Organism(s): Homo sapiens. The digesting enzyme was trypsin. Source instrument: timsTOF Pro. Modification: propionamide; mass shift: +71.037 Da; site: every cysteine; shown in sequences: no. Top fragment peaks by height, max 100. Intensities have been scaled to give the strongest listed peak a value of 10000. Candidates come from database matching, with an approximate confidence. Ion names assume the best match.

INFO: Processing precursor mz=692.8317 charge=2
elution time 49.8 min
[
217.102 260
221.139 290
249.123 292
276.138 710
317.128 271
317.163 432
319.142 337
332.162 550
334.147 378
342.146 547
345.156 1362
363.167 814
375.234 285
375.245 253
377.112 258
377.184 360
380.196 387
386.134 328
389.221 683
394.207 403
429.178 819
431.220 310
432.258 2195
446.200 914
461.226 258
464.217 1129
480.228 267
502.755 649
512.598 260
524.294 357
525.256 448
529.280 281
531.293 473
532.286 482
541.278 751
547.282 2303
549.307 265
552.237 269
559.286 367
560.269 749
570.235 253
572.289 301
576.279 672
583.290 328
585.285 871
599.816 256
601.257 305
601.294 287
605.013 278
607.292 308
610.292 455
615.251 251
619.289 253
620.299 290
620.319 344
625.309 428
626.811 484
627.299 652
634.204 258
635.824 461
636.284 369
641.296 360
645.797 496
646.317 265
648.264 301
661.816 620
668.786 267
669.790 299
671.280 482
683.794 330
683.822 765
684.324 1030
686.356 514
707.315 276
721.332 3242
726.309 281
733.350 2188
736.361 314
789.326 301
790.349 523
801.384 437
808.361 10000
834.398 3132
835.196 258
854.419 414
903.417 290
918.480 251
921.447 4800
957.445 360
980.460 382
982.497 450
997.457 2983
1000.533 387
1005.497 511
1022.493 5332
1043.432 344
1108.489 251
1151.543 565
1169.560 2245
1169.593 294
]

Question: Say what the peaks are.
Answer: internal TF at 249.123, b3-H2O at 345.156, b3 at 363.167, y3 at 375.234, internal SCD at 377.112, y4 at 432.258, b4-H2O at 446.200, y8 2+ at 461.226, b4 at 464.217, y5-H2O at 529.280, y5 at 547.282, b5-H2O at 559.286, b5-NH3 at 560.269, y10-H2O 2+ at 576.279, y10 2+ at 585.285, y11-H2O 2+ at 626.811, y11-NH3 2+ at 627.299, b6-H2O at 646.317, precursor-H2O 2+ at 683.822, precursor-NH3 2+ at 684.324, y6 at 721.332, y7-H2O at 790.349, y7 at 808.361, y8 at 921.447, y9 at 1022.493, y10-H2O at 1151.543, y10 at 1169.560

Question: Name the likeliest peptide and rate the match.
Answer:
- NTFTLSCDGSLR - 99%

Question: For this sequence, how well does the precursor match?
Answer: Expected m/z 692.8299; deviation +2.6 ppm.

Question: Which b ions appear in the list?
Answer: b3 and b4.

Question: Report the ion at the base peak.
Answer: That peak, m/z 808.361, is y7: the last 7 residues (SCDGSLR), charge 1+.